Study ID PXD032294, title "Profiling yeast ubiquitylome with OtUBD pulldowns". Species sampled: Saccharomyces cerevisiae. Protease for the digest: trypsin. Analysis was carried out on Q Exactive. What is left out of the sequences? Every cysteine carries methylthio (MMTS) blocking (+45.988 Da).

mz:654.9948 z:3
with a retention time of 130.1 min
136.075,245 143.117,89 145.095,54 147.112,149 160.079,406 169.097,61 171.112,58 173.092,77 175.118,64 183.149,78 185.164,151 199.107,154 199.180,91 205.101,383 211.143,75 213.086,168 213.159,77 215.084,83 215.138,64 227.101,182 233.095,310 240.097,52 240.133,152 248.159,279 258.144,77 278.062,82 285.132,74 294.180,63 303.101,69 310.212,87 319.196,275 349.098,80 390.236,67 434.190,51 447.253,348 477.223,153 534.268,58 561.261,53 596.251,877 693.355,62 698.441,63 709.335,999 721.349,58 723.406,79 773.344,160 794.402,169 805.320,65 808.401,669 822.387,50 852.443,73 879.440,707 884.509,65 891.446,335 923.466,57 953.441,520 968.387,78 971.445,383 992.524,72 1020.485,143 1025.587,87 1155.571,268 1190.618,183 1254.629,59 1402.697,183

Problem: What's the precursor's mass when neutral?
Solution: From (m/z − 1.00728) × 3 we get 1961.963 Da.

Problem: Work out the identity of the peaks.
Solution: 147.112 y1 | 248.159 y2 | 319.196 y3 | 390.236 y4 | 447.253 y5 | 596.251 y6 | 709.335 y7 | 808.401 y8 | 879.440 y9 | 992.524 y10 | 1190.618 y12 | 1402.697 y14 | 233.095 b2 | 561.261 b5 | 773.344 b7 | 971.445 b9 | 1155.571 b11 | 1254.629 b12 | 215.084 b2-H2O | 953.441 b9-H2O | 477.223 b9-H2O++ | 205.101 a2 | 143.117 internal AV-CO | 145.095 internal TA-CO | 171.112 internal AV | 173.092 internal TA | 185.164 internal VI-CO | 199.107 internal PT | 213.086 internal PD | 213.159 internal VI | 215.138 internal TL | 240.133 internal EK-H2O | 258.144 internal EK | 278.062 internal CGA | 349.098 internal CGAA

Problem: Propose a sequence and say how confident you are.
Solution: MTAEKPDPTLAVICGAATK
How sure: 99%

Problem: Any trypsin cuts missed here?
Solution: None present.